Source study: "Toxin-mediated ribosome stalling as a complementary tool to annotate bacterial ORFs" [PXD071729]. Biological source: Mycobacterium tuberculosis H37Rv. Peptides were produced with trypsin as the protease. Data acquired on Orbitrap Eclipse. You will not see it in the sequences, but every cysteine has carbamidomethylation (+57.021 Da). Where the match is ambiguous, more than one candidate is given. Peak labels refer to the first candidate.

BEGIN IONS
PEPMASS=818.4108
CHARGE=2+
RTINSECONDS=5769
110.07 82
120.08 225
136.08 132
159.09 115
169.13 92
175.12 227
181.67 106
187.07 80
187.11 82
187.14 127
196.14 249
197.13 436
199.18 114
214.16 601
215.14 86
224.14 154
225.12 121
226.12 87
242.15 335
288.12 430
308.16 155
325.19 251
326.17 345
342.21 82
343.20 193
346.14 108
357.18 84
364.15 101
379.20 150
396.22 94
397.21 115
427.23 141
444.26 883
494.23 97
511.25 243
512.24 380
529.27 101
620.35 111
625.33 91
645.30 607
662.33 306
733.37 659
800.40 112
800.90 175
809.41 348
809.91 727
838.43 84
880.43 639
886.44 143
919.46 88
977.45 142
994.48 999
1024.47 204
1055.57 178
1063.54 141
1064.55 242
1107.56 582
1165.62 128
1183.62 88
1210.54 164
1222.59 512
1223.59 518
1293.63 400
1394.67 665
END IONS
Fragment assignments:
- 175.12: y1 +R
- 444.26: y4 +PTA
- 662.33: y5 +W(+31.99)
- 733.37: y6 +A
- 880.43: y7 +F
- 994.48: y8 +N
- 1107.56: y9 +L
- 1222.59: y10 +D
- 1293.63: y11 +A
- 1394.67: y12 +T
- 242.15: b2 +QL
- 343.20: b3 +T
- 529.27: b5 +AD
- 427.23: y4-NH3
- 645.30: y5-NH3
- 977.45: y8-NH3
- 224.14: b2-H2O
- 225.12: b2-NH3
- 325.19: b3-H2O
- 326.17: b3-NH3
- 396.22: b4-H2O
- 397.21: b4-NH3
- 511.25: b5-H2O
- 512.24: b5-NH3
- 625.33: b6-NH3
- 886.44: b8-NH3
- 214.16: a2
- 809.41: precursor-H2O 2+
- 187.07: int. AD
- 187.14: int. LT-CO
- 197.13: int. LT-H2O
- 215.14: int. LT
- 288.12: int. TAD
- 120.08: immonium F
- 159.09: immonium W
- 1223.59: y10 isotope
Candidate: QLTADLNFAW(+31.99)PTAR (probable, 90%)
Modified residues: dioxidation on W10
Elemental formula: C73H110N20O23
Calculated mass: 1634.8053 Da
Precursor mass error: +1.1 ppm
Intensity explained: 75%
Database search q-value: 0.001
Protein: Biotin-dependent long chain acyl-coenzyme A carboxylase beta4 subunit (accD4, O53578)
Protein positions: 419-432
Measured neutral mass: 1634.807 Da